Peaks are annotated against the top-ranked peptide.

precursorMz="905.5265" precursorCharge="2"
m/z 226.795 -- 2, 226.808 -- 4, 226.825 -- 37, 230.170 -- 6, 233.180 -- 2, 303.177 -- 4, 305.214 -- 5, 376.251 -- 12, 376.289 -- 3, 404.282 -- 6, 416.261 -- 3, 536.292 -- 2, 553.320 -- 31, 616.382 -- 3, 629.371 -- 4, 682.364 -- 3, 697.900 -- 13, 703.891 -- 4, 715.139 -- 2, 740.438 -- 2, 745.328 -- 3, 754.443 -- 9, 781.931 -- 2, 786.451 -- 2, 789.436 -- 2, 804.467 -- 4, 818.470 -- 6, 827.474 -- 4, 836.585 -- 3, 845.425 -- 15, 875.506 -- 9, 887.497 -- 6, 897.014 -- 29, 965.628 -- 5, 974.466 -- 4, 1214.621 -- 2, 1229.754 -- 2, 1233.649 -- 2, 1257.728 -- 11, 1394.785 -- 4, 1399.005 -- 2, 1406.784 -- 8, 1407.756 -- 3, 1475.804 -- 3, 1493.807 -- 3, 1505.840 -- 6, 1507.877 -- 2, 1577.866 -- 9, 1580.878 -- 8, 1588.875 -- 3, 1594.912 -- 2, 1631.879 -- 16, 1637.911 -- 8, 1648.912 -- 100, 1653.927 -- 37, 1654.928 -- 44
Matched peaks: y2 +QR (303.18) | y3 +L (416.26) | y4 +H (553.32) | y5 +E (682.36) | y6 +Y (845.43) | y7 +E (974.47) | y8(2+) +K[TMTpro] (703.89) | b1 +[TMTpro]-V (404.28) | b2 +K[TMTpro] (836.59) | b3 +E (965.63) | b5 +YE (1257.73) | b5(2+) (629.37) | b6 +H (1394.79) | b6(2+) (697.90) | b7 +L (1507.88) | b7(2+) (754.44) | b8(2+) +Q (818.47) | y4-17 (536.29) | a1 (376.29) | p-17(2+) (897.01) | intact tag (305.21)
Potential peptides:
- [TMTpro]-VK[TMTpro]EYEHLQR (prob. 0.99)
Modified residues: a TMTpro tag on the N-terminus and a TMTpro tag on K2
Chemical formula: C69[13C]14H134N18[15N]4O22
Theoretical neutral mass: 1809.0394 Da
Precursor error: -0.5 ppm
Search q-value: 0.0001
Order not fixed by the main ion series: none

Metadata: Species: Bdellovibrio bacteriovorus HD100. Recorded for this sample: strain: HD100 and K-12 MG1655; material: cell pellet; genotype: wild type; medium: Ca/HEPES buffer. Peptides were produced with trypsin as the protease. Instrument of acquisition: Orbitrap Fusion Lumos.